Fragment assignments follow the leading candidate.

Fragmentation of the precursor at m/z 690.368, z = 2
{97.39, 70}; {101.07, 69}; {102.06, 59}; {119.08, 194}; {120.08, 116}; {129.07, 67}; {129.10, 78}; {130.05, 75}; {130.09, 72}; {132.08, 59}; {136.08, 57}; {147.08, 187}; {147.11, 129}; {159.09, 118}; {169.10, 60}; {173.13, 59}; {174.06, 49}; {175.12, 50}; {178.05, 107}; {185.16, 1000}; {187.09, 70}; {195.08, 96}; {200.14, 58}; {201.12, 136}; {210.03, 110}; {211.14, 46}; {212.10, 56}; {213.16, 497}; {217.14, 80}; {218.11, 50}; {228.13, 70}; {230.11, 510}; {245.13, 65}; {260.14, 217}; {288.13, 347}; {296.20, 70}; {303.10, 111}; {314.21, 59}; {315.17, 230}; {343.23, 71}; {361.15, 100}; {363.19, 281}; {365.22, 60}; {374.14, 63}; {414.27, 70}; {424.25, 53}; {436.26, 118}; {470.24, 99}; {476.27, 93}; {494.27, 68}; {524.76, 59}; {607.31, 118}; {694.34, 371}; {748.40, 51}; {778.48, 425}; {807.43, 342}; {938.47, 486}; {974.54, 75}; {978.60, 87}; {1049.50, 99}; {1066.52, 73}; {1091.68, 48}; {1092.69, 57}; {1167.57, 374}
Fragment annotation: 147.11 is y1, 363.19 is y3, 476.27 is y4, 607.31 is y5, 694.34 is y6, 807.43 is y7, 938.47 is y8, 1066.52 is y9, 1167.57 is y10, 213.16 is b2, 314.21 is b3, 129.10 is y1-H2O, 130.09 is y1-NH3, 1049.50 is y9-NH3, 524.76 is y9-H2O^2, 296.20 is b3-H2O, 424.25 is b4-H2O, 185.16 is a2, 173.13 is int(VT-CO), 201.12 is int(VT), 212.10 is int(TQ-H2O), 217.14 is int(ML-CO), 230.11 is int(TQ), 245.13 is int(ML), 361.15 is int(TQM), 101.07 is imm(Q), 102.06 is imm(E)
Putative IDs:
* LVTQMLSMISEK [99%]
Modified residues: none
Chemical formula: C59H106N14O19S2
Calculated monoisotopic mass: 1378.7200 Da
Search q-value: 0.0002
Protein match: Glycosyl transferase family 1 domain-containing protein (PLOB_00009603, A0ABN8QS07)
Protein's organism: Porites lobata
Measured neutral mass: 1378.721 Da
Residues the ladder does not order: L1-V2, S10-E11
Probably mixed in: TWLSLPPAVAPVK, 2+, precursor 689.91. Ions: 288.13 is b2, 343.23 is y3, 414.27 is y4, 778.48 is y8, 978.60 is y10, 1091.68 is y11

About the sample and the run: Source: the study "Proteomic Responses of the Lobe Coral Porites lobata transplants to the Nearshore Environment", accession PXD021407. Source organism: Porites lobata. The digestion used trypsin. These are HCD spectra acquired on Q Exactive.